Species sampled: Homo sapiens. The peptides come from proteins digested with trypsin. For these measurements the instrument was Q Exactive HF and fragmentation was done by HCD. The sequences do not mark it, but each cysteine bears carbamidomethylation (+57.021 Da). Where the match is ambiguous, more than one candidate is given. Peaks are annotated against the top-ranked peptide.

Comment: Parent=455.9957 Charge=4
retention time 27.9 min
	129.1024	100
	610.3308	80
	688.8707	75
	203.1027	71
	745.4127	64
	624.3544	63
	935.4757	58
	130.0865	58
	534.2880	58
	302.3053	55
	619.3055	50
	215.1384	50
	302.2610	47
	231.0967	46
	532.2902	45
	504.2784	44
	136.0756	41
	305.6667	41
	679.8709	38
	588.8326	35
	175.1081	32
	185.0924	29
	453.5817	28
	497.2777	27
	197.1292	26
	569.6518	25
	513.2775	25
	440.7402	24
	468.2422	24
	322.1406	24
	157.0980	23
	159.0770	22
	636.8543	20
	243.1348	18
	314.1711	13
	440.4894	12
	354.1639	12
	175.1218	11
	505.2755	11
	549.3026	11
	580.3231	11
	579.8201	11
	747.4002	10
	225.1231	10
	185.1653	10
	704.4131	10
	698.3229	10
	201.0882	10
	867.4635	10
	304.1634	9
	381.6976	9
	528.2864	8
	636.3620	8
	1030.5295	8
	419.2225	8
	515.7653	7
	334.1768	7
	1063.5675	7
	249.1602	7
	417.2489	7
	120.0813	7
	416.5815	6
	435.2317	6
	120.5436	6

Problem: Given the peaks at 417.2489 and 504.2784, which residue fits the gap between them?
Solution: Between the peaks lies a gap of 87.0295, matching serine (S), for which the residue mass is 87.0320.

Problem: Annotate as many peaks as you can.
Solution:
| m/z | ion |
|---|---|
| 688.8707 | y12²⁺ |
| 203.1027 | b2 |
| 745.4127 | y13²⁺ |
| 624.3544 | y11²⁺ |
| 935.4757 | y8 |
| 619.3055 | y5 |
| 215.1384 | int EL-CO |
| 231.0967 | int TE |
| 532.2902 | y9²⁺ |
| 504.2784 | y4 |
| 679.8709 | y12-H2O²⁺ |
| 588.8326 | y10²⁺ |
| 175.1081 | a2 |
| 185.0924 | b2-H2O |
| 497.2777 | y13³⁺ |
| 468.2422 | y8²⁺ |
| 243.1348 | int EL |
| 314.1711 | int LEA |
| 175.1218 | y1 |
| 580.3231 | y10-NH3²⁺ |
| 579.8201 | y10-H2O²⁺ |
| 747.4002 | y6 |
| 225.1231 | int EL-H2O |
| 201.0882 | int EA |
| 304.1634 | y2 |
| 1063.5675 | y9 |
| 417.2489 | y3 |
| 435.2317 | b8-NH3²⁺ |

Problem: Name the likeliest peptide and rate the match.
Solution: TTELEALKSTKDSLER 99%

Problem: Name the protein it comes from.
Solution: Neurofilament heavy polypeptide (NEFH, P12036), residues 329 to 344.